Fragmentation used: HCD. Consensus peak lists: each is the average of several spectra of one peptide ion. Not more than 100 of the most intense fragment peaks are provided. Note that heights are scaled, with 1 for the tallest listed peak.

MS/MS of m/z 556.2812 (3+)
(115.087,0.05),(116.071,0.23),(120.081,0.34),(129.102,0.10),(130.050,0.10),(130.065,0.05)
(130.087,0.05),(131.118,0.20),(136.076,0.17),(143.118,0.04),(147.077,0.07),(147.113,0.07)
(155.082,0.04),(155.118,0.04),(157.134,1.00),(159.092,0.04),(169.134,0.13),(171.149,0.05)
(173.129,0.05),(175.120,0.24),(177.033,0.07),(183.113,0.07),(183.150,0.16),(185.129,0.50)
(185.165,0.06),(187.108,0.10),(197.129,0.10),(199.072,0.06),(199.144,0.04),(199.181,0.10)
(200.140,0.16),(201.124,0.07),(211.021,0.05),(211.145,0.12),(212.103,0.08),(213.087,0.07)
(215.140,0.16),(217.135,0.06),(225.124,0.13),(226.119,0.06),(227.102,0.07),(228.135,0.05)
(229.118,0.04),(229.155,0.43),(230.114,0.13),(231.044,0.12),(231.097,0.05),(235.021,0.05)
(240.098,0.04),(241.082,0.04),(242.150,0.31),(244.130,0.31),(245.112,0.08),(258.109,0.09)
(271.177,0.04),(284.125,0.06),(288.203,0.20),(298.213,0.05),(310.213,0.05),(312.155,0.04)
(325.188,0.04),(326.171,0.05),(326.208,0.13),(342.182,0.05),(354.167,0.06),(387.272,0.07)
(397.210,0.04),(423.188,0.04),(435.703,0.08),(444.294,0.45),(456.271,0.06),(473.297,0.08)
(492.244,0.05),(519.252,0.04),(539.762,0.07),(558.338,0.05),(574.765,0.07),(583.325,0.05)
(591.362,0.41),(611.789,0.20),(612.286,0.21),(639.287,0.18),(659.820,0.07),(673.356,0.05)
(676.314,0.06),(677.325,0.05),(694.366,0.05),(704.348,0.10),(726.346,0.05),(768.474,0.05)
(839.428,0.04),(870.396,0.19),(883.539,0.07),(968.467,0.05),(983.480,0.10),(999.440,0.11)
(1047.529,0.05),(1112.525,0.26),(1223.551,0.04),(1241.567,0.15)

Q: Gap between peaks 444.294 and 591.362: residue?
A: It works out to 147.068, which fits phenylalanine (F) (residue mass 147.068).

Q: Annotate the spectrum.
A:
y1 175.120
y2 288.203
y3 387.272
y4 444.294
y5 591.362
y6 999.440
y7 1112.525
y8 1241.567
b2 185.129
b3 298.213
b8 1223.551
y2-NH3 271.177
y8-H2O 2+ 612.286
y9-H2O 2+ 676.314
a2 157.134
Imm-F 120.081

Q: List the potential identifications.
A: ALLQELC[Glutathione]FGVLR [very strong]